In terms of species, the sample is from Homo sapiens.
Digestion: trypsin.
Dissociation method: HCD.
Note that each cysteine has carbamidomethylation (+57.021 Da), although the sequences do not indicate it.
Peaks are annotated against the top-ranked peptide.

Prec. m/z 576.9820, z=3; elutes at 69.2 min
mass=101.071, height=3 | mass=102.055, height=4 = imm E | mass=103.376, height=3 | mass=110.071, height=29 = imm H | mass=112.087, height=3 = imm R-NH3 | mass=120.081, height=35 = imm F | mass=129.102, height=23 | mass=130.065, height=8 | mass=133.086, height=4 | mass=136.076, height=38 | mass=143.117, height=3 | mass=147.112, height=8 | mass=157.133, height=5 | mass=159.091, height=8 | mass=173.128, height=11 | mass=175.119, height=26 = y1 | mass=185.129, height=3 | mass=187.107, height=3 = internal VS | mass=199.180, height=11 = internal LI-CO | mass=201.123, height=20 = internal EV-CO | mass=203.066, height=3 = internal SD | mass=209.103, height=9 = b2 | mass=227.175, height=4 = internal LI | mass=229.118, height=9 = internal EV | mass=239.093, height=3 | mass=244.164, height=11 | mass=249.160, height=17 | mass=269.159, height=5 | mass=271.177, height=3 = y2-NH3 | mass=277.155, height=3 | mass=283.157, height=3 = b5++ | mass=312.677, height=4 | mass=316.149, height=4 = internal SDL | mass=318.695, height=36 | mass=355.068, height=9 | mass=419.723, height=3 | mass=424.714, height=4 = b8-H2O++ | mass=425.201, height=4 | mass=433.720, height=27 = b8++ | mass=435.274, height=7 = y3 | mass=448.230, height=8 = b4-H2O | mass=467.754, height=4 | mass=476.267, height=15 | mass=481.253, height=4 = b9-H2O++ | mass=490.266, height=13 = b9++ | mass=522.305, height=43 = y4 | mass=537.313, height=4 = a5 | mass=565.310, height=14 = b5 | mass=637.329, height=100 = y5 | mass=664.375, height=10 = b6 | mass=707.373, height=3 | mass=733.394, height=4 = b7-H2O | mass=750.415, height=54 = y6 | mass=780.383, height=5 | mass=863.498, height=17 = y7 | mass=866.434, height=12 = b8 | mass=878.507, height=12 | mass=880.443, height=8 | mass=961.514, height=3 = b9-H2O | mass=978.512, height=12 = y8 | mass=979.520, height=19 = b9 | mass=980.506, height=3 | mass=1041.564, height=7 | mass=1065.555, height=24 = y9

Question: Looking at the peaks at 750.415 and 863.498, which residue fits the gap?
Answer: A difference of 113.083 is observed; it matches leucine or isoleucine (L/I), residue mass 113.084.

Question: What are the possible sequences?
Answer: {"HAKEVVSDLIDSFLR": "99%"}

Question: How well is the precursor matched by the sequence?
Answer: Calculated m/z 576.9808 implies an error of +2.0 ppm.

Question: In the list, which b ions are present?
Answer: b2, b5, b6, b8 and b9.

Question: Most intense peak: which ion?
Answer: The ion at m/z 637.329 is y5, corresponding to the last 5 residues (DSFLR), charge 1+.